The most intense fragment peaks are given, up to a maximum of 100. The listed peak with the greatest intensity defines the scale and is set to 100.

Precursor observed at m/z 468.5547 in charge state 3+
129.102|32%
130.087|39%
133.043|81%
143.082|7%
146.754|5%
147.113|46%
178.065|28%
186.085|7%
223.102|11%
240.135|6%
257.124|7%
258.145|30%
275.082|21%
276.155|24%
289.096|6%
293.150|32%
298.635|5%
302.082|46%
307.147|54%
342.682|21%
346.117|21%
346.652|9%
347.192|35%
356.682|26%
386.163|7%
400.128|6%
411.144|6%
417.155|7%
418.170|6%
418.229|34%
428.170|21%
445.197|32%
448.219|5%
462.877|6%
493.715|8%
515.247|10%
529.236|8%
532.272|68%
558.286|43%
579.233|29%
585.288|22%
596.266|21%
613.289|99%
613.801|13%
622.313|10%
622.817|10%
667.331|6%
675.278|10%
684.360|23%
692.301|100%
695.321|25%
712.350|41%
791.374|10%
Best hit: C(+57.02)QRPAVC(+57.02)NAAEK
How sure: 99%
Could also be: none close
Modified residues: carbamidomethylation on C1 and carbamidomethylation on C7
Precursor error: -1.6 ppm
Intensity explained: 85%
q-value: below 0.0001
Source protein: Gamma-glutamyl phosphate reductase (proA, A0A3S6QM17)
Protein positions: 248-259
Protein's organism: Liquorilactobacillus hordei
Precursor neutral mass: 1402.642 Da
Ion assignments: 147.11 (y1+), 276.16 (y2+), 347.19 (y3+), 418.23 (y4+), 532.27 (y5+), 692.30 (y6+), 346.65 (y6++), 791.37 (y7+), 558.29 (y10++), 622.31 (y11++), 289.10 (b2+), 445.20 (b3+), 223.10 (b3++), 613.29 (b5+), 307.15 (b5++), 712.35 (b6+), 356.68 (b6++), 493.72 (b8++), 529.24 (b9++), 129.10 (y1-H2O+), 130.09 (y1-NH3+), 258.15 (y2-H2O+), 515.25 (y5-NH3+), 675.28 (y6-NH3+), 613.80 (y11-NH3++), 428.17 (b3-NH3+), 596.27 (b5-NH3+), 298.64 (b5-NH3++), 695.32 (b6-NH3+), 133.04 (a1+), 585.29 (a5+), 684.36 (a6+), 462.88 (precursor-NH3+++), 143.08 (int AA), 186.09 (int NA), 257.12 (int NAA), 275.08 (int C(+57.02)N), 346.12 (int C(+57.02)NA), 386.16 (int NAAE), 417.16 (int C(+57.02)NAA), 622.82 (y11++ iso1)

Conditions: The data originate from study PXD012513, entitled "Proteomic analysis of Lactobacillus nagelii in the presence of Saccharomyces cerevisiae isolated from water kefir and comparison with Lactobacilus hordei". Label-free proteomics of water kefir lactic acid bacteria (Lactobacillus nagelii and Lactobacillus hordei) grown alone or in co-culture with Saccharomyces cerevisiae, to predict metabolic exchange between bacteria and yeast. Cultures were grown in water kefir medium for 10 h in triplicate; this dataset holds a single-culture L. hordei run. Peptides were generated by digestion with trypsin. The fragmentation method was HCD, and the measurements were made on Q Exactive HF.